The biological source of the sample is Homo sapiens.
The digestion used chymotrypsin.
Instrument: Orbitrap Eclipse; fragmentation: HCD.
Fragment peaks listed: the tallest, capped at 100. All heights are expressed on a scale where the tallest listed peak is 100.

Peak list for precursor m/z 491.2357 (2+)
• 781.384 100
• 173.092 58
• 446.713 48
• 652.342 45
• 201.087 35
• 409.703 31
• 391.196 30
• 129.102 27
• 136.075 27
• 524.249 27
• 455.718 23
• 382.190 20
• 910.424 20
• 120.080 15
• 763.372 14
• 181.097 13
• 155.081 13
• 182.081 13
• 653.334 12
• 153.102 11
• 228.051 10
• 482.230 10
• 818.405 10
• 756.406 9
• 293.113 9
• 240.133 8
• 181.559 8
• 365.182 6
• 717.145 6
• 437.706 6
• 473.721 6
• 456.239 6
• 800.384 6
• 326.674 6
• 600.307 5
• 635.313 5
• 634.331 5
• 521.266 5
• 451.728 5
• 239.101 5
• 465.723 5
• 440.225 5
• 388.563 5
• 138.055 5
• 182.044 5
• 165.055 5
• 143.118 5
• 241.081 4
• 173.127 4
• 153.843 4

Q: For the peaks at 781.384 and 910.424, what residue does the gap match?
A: The gap comes to 129.040. The residue that fits is glutamate (E), residue mass 129.043.

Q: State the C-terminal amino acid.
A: Tyrosine, i.e. Y.

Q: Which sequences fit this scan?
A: {"AEEKREGY": "secure"}

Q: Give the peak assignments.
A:
- imm. Y, 136.075
- a2, 173.092
- y1, 182.081
- b2, 201.087
- y2, 239.101
- y5²⁺, 326.674
- y6-H2O²⁺, 382.190
- y6²⁺, 391.196
- y7-H2O²⁺, 446.713
- y7²⁺, 455.718
- precursor-H2O²⁺, 482.230
- y4, 524.249
- y5-H2O, 634.331
- y5-NH3, 635.313
- y5, 652.342
- y6-H2O, 763.372
- y6, 781.384
- b7, 800.384
- y7, 910.424